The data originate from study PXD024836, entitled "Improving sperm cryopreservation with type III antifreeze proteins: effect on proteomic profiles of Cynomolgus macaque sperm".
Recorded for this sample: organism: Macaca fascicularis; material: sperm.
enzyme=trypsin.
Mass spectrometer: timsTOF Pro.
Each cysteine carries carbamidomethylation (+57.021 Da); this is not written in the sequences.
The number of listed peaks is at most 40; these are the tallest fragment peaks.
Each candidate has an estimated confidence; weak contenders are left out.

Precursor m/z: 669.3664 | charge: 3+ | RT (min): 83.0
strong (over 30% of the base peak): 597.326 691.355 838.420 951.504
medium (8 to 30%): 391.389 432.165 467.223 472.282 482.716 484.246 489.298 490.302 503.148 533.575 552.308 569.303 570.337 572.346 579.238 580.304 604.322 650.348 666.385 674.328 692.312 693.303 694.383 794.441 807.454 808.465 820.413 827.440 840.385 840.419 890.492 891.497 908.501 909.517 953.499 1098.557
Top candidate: AGLQNLPITFLFSDTQIK [high, 90%]
Modifications: none
Elemental formula: C93H148N22O27
Calculated mass: 2005.0884 Da
Mass error: -5.5 ppm
Share of listed intensity explained: 60%
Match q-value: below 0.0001
Order not fixed by the main ion series: A1-N5, I8-F10, T15-K18
Explained peaks: 489.298: y4; 604.322: y5; 691.355: y6; 838.420: y7; 951.504: y8; 484.246: b5; 597.326: b6; 694.383: b7; 674.328: y6-NH3; 820.413: y7-H2O; 467.223: b5-NH3; 580.304: b6-NH3; 890.492: b9-H2O; 666.385: a7; 432.165: internal-SDTQ